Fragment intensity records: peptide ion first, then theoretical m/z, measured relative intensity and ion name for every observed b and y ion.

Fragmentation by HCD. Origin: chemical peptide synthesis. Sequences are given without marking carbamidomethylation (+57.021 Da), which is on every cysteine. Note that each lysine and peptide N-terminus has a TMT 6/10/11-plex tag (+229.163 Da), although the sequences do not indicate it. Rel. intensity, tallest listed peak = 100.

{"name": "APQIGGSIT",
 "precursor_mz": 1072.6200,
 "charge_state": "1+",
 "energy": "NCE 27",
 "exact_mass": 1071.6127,
 "moz": [953.562,840.478,772.420,753.446,696.424,639.403,547.309,526.319,398.260,301.207],
 "I": [60,35,100,14,17,45,7,24,2,28],
 "ann": ["b8","b7","y8","b6","b5","b4","y6","b3","b2","b1"]}

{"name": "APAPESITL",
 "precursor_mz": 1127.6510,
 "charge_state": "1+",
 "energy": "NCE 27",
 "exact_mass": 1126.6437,
 "moz": [996.556,895.509,827.451,782.425,730.398,695.393,659.361,566.350,469.297,398.260,301.207,233.150],
 "I": [29,70,100,29,3,35,44,1,83,7,48,1],
 "ann": ["b8","b7","y8","b6","y7","b5","y6","b4","b3","b2","b1","y2"]}

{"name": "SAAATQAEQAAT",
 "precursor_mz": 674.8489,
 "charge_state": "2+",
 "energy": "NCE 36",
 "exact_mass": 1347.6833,
 "moz": [1087.558,959.500,830.457,759.420,631.361,530.314,459.276,388.239,317.202,191.103,120.066],
 "I": [12,77,69,97,69,100,38,16,7,8,7],
 "ann": ["b9","b8","b7","b6","b5","b4","b3","b2","b1","y2","y1"]}

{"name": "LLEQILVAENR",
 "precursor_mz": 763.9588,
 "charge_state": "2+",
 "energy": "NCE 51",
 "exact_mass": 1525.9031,
 "moz": [1184.663,942.537,939.608,826.524,814.478,713.440,701.394,588.310,585.381,489.242,456.338,418.204,343.254,289.162,175.119],
 "I": [1,2,5,21,2,99,5,6,98,8,54,4,100,46,61],
 "ann": ["y10","y8","b6","b5","y7","b4","y6","y5","b3","y4","b2","y3","b1","y2","y1"]}

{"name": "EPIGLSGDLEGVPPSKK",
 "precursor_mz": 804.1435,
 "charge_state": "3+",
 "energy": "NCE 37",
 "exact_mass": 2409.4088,
 "moz": [1396.752,1297.684,1240.662,1170.761,1111.620,1026.609,1014.671,998.536,921.540,917.618,883.509,836.488,826.487,820.566,739.455,733.534,706.948,650.405,626.371,585.884,569.350,557.373,507.839,459.313,456.266,410.786,376.276,359.213],
 "I": [3,8,2,1,3,2,36,17,1,10,1,1,4,3,14,2,3,1,10,4,10,3,100,11,2,1,5,25],
 "ann": ["b12","b11","b10","y7","b9","y16(2+)","y5","b8","y14(2+)","y4","b7","y12(2+)","b6","y3","b5","y2","y9(2+)","y8(2+)","b4","y7(2+)","b3","y6(2+)","y5(2+)","y4(2+)","b2","y3(2+)","y1","b1"]}

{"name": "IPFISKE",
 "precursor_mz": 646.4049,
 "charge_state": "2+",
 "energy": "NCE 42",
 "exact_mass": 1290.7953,
 "moz": [949.556,852.503,787.492,705.434,700.460,592.350,587.375,572.878,505.318,475.281,440.307,343.254],
 "I": [76,14,2,26,4,51,10,1,20,2,4,100],
 "ann": ["y6","y5","b5","y4","b4","y3","b3","b6(2+)","y2","y6(2+)","b2","b1"]}

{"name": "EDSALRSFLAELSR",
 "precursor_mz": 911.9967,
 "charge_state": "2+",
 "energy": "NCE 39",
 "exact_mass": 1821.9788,
 "moz": [1648.874,1448.758,922.499,901.494,835.467,824.941,781.425,745.393,732.894,724.883,688.399,675.380,660.361,632.309,631.864,624.843,575.315,561.272,504.278,474.240,375.235,359.213,262.151,175.119],
 "I": [2,5,17,5,7,12,10,7,27,22,5,100,10,7,2,2,7,5,2,32,32,10,7,46],
 "ann": ["b13","b11","y8","b6","y7","b13(2+)","b12(2+)","b5","y13(2+)","b11(2+)","y6","y12(2+)","b10(2+)","b4","y11(2+)","b9(2+)","y5","b3","y4","b2","y3","b1","y2","y1"]}

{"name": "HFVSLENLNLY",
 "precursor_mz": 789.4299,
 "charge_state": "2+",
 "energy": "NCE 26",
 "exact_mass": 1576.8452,
 "moz": [1283.695,1169.652,1056.568,942.525,813.482,700.398,698.893,642.351,613.366,585.329,528.787,522.292,514.298,471.766,409.208,407.245,367.229,295.165,182.081],
 "I": [13,20,20,24,14,10,84,100,18,72,90,1,5,16,4,2,3,7,2],
 "ann": ["b9","b8","b7","b6","b5","b4","b10(2+)","b9(2+)","b3","b8(2+)","b7(2+)","y4","b2","b6(2+)","y3","b5(2+)","b1","y2","y1"]}

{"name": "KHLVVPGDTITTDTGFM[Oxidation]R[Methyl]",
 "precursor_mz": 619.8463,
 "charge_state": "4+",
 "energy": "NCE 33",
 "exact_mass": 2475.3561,
 "moz": [1035.708,958.430,936.639,857.382,810.498,759.974,756.334,724.487,703.432,652.908,646.375,641.308,595.395,566.884,540.668,540.260,518.358,483.238,479.719,469.290,468.823,435.608,429.195,419.289,362.747,336.170,321.157,189.135],
 "I": [9,25,3,19,3,22,25,1,95,62,1,22,6,2,16,19,100,5,3,14,28,7,1,9,2,2,2,5],
 "ann": ["b5","y8","b4","y7","b11(2+)","b10(2+)","y6","b2","b9(2+)","b8(2+)","b14(3+)","y5","b7(2+)","b6(2+)","b11(3+)","y4","b5(2+)","y3","y8(2+)","b9(3+)","b4(2+)","b8(3+)","y7(2+)","b3(2+)","b2(2+)","y2","y5(2+)","y1"]}

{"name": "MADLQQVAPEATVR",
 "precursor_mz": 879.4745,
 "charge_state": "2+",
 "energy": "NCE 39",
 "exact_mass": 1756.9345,
 "moz": [1397.738,1326.701,1312.677,1211.674,1098.590,1086.582,1015.544,970.532,916.476,842.473,788.417,743.405,672.367,660.359,575.315,547.275,446.272,432.248,375.235,361.211,274.187,175.119],
 "I": [13,8,2,34,11,18,21,13,33,13,28,24,23,24,2,100,31,17,5,35,6,34],
 "ann": ["y13","y12","b10","y11","y10","b8","b7","y9","b6","y8","b5","y7","y6","b4","y5","b3","y4","b2","y3","b1","y2","y1"]}

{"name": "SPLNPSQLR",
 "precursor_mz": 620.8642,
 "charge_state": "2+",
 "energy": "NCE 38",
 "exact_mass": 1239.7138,
 "moz": [1066.609,953.525,924.526,827.473,825.467,714.389,641.382,600.346,527.339,503.294,462.767,416.262,414.255,317.202,288.203,175.119],
 "I": [9,12,76,8,13,17,89,35,27,2,4,2,4,100,8,50],
 "ann": ["b8","b7","y8","y7","b6","y6","b4","y5","b3","y4","y8(2+)","y3","b2","b1","y2","y1"]}

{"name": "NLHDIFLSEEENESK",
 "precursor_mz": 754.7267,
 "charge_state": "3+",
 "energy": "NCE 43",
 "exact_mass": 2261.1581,
 "moz": [1180.553,969.536,964.478,835.436,822.467,709.383,706.393,594.356,592.350,485.271,463.308,457.297,411.737,376.276,355.195,344.213,297.682],
 "I": [1,2,1,2,4,22,5,4,5,5,13,18,19,8,100,9,13],
 "ann": ["y8","b6","y6","y5","b5","b4","y4","b3","y3","b6(2+)","y2","b2","b5(2+)","y1","b4(2+)","b1","b3(2+)"]}

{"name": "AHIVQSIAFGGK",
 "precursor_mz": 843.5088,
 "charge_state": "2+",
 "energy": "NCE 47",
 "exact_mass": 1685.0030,
 "moz": [1036.599,908.540,865.509,821.508,778.477,708.424,650.419,637.387,551.350,490.319,438.266,433.297,376.276,301.207],
 "I": [1,2,2,2,5,8,12,10,32,15,100,8,8,81],
 "ann": ["y8","y7","b6","y6","b5","y5","b4","y4","b3","y3","b2","y2","y1","b1"]}

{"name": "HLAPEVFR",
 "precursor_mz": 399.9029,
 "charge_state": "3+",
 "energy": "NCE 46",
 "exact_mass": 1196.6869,
 "moz": [647.351,550.298,480.313,421.256,367.229,322.187,184.118,175.119],
 "I": [5,11,9,11,100,6,10,30],
 "ann": ["y5","y4","b2","y3","b1","y2","b1(2+)","y1"]}